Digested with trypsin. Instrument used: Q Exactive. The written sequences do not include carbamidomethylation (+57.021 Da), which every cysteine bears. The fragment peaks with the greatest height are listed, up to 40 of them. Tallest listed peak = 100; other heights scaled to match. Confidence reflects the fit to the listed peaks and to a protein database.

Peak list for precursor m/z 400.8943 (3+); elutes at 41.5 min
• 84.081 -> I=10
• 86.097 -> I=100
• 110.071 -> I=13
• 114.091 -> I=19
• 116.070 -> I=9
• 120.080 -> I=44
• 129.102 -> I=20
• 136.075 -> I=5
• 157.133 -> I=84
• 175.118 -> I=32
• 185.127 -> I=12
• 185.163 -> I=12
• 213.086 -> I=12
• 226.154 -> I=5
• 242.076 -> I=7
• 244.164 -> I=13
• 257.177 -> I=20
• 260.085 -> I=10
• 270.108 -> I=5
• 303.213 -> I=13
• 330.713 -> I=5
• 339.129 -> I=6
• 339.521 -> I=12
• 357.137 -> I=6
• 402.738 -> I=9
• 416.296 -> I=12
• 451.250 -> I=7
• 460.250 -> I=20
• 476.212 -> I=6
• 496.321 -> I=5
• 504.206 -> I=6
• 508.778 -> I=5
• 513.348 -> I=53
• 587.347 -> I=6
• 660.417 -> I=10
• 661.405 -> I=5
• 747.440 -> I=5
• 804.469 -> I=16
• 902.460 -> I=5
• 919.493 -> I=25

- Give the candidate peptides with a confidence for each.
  {"ALPDGSMIRLK": 0.99}

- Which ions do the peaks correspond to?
  - imm(K-NH3), 84.081
- imm(L/I), 86.097
- y_1-H2O+, 129.102
- a_2+, 157.133
- b_2+, 185.127
- int(PD), 213.086
- int(DGS-H2O), 242.076
- int(DGS), 260.085
- int(PDG), 270.108
- y_5++, 330.713
- y_9+++, 339.521
- int(PDGS), 357.137
- y_7++, 402.738
- y_3+, 416.296
- y_8-H2O++, 451.250
- y_8++, 460.250
- y_9++, 508.778
- y_5+, 660.417
- y_6+, 747.440
- y_7+, 804.469
- y_8-NH3+, 902.460
- y_8+, 919.493